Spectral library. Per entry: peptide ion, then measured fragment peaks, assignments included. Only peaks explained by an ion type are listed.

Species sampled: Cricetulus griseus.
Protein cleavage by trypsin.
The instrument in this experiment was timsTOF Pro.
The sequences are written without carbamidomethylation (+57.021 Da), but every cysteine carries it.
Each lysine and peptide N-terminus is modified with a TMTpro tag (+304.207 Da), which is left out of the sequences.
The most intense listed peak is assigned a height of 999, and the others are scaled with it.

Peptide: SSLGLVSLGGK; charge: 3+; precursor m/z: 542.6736
305.213 / 24 [cleaved tag]
364.250 / 25 [a1]
392.245 / 73 [b1]
461.271 / 69 [b2-H2O]
479.279 / 215 [b2]
508.338 / 82 [y2]
564.367 / 70 [a3]
565.361 / 330 [y3]
574.348 / 30 [b3-H2O]
592.360 / 122 [b3]
621.389 / 22 [a4]
649.382 / 999 [b4]
734.472 / 230 [a5]
762.468 / 394 [b5]
765.481 / 39 [y5]
861.535 / 28 [b6]
930.554 / 44 [b7-H2O]
Certainty: 0.99